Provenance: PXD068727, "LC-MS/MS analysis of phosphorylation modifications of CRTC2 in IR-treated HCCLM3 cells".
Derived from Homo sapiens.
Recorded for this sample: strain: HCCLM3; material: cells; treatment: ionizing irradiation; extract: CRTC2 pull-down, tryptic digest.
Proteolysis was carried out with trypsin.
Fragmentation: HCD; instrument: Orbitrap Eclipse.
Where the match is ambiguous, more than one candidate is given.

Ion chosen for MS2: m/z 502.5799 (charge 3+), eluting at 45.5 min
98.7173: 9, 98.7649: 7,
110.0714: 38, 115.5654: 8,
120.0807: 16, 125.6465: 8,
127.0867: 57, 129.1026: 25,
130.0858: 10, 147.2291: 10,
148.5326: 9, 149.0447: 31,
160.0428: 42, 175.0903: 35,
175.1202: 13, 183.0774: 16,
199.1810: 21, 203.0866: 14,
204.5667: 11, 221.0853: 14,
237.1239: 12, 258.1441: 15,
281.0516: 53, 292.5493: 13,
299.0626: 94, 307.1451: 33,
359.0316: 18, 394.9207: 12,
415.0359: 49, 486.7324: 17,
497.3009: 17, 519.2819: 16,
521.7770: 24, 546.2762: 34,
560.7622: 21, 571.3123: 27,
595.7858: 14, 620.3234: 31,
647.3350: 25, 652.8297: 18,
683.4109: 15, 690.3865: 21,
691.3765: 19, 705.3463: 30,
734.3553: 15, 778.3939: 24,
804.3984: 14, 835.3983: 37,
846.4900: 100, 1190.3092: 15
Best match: AMLAFHTSTPAAC(+57.02)K (0.99)
Modified residues: carbamidomethylation on C13; Chemical formula: C65H104N18O19S2; Share of listed intensity explained: 23%; Cleavages seen: 7 of 13; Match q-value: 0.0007; Taxon: Homo sapiens; Residues whose order the peaks leave open: A1-M2, A4-F5, S8-T9, P10-A12, C13-K14
Peak identities: 110.0714 (imm H) | 120.0807 (imm F) | 129.1026 (y1-H2O) | 130.0858 (y1-NH3) | 175.0903 (a2) | 203.0866 (b2) | 307.1451 (y2) | 486.7324 (y9++) | 546.2762 (y5) | 595.7858 (y11++) | 734.3553 (y7) | 835.3983 (y8)